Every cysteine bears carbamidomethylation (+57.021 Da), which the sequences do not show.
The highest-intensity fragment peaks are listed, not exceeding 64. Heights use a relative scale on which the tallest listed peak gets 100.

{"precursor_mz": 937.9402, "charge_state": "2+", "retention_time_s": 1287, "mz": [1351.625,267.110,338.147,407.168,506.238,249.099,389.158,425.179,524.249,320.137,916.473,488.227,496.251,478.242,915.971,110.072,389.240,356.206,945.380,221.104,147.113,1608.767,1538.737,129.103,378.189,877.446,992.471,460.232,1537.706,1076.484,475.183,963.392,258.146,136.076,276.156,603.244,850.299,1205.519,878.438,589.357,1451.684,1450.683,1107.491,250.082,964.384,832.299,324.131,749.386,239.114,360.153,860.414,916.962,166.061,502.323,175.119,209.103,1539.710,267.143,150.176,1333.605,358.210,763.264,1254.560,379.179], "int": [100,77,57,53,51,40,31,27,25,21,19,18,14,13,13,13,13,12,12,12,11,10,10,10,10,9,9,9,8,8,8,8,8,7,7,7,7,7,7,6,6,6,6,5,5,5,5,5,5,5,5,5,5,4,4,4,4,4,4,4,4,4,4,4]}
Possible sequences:
1) EHASVPFDDQCSILEK, confident
Molecular formula: C80H123N21O29S | Precursor error: +7.6 ppm | Intensity explained: 74% | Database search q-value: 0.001 | Precursor neutral mass: 1873.866 Da
Assigned peaks:
  110.072 imm(H)
  129.103 y_1-H2O
  147.113 y_1
  209.103 internal-HA
  239.114 a_2
  249.099 b_2-H2O
  258.146 y_2-H2O
  267.110 b_2
  276.156 y_2
  320.137 b_3-H2O
  338.147 b_3
  360.153 internal-PFD
  389.240 y_3
  407.168 b_4-H2O
  425.179 b_4
  475.183 internal-PFDD
  488.227 y_8-NH3^2
  496.251 a_5
  502.323 y_4
  506.238 b_5-H2O
  524.249 b_5
  589.357 y_5
  603.244 internal-PFDDQ
  749.386 y_6
  763.264 internal-PFDDQC
  860.414 y_7-NH3
  877.446 y_7
  878.438 y_7 isotope
  992.471 y_8
  1107.491 y_9
  1254.560 y_10
  1333.605 y_11-H2O
  1351.625 y_11
  1450.683 y_12
  1451.684 y_12 isotope
  1537.706 y_13
  1608.767 y_14

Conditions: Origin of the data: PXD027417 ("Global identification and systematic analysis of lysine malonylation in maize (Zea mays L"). The sample under study is from Zea mays. The sample: strain: Qingnong-11; material: young leaves; time: four-leaf stage; setting: greenhouse, 25 °C; extract: anti-malonyllysine antibody enrichment of tryptic peptides. The digestion used trypsin. How were the spectra acquired? On Q Exactive Plus, using HCD.